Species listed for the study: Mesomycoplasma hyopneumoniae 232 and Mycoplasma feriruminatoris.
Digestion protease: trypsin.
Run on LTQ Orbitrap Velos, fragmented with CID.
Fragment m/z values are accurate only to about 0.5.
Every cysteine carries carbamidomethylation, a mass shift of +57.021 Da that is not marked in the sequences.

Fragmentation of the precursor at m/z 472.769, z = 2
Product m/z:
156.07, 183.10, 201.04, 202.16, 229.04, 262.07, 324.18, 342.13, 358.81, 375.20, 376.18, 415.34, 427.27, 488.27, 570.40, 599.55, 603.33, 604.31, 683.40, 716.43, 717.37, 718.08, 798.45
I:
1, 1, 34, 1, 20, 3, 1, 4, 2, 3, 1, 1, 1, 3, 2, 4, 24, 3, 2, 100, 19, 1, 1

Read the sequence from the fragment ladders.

The neutral mass is 943.523 Da for the 2+ precursor at m/z 472.769.

Reading the y ions from the C-terminus, with water plus a proton (19.018) as the start:
y2 262.07: +243.05 = a gap that may be D + K/Q, or E + N, or G + W, or R + S (this step gives no order)
y3 375.20: +113.13 = L/I
y4 488.27: +113.07 = L/I
y5 603.33: +115.06 = D
y6 716.43: +113.10 = L/I
Final y -> MH+: 228.10 = a gap that may be D + L/I, or E + V, or M + P, or N + N (this step gives no order)

b fragments, read from the N-terminus, starting with one proton (1.007):
b2 229.04: +228.03 = a gap that may be D + L/I, or E + V, or M + P, or N + N (this step gives no order)
b3 342.13: +113.09 = L/I
b5 570.40: +228.27 = a gap that may be D + L/I, or E + V, or M + P, or N + N (this step gives no order)
b6 683.40: +113.00 = L/I
b7 798.45: +115.05 = D
Whole peptide (MH+, less water) minus the last b ion: 128.07 = K/Q

That gives (228.03 Da)LDLLD(K/Q); these steps do not settle the rest. Each L may be isoleucine.

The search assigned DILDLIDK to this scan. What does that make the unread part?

228.03: DI, 228.111 by calculation
The whole peptide comes to 943.523 Da, against 943.523 measured.

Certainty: 99%
What each peak is: 201.04: a2; 229.04: b2; 262.07: y2; 324.18: b3-H2O; 342.13: b3; 375.20: y3; 488.27: y4; 570.40: b5; 603.33: y5; 604.31: y5 iso1; 683.40: b6; 716.43: y6; 717.37: y6 iso1; 798.45: b7